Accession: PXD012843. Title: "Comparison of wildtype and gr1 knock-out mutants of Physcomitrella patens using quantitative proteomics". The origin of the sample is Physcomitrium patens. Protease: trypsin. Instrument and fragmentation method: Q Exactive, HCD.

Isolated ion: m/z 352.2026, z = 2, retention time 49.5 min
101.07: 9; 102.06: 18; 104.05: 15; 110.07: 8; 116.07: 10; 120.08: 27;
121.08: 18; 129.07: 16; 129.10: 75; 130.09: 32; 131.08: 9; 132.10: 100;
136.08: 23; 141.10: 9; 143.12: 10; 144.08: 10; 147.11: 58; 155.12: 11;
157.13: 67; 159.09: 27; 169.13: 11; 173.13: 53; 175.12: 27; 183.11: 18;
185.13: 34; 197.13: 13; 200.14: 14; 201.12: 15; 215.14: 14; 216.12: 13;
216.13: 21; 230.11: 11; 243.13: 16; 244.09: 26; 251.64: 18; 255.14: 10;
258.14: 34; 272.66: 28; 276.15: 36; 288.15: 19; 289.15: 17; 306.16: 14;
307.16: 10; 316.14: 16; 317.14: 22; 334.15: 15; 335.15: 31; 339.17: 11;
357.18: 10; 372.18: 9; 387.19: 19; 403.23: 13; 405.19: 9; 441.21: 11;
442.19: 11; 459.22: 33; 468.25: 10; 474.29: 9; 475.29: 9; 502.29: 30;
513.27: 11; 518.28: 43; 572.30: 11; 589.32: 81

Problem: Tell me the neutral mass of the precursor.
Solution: From (m/z − 1.00728) × 2 we get 702.391 Da.

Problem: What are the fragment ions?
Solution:
132.10	y1
173.13	a2
183.11	b2-H2O
201.12	b2
258.14	b3
442.19	b5-NH3
459.22	b5
572.30	b6

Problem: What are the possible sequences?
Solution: {"TVGNSIL": "good, 95%"}

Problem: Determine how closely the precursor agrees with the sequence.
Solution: Theoretical m/z 352.2029; mass error -0.8 ppm.

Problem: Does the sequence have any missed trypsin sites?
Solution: The peptide contains none.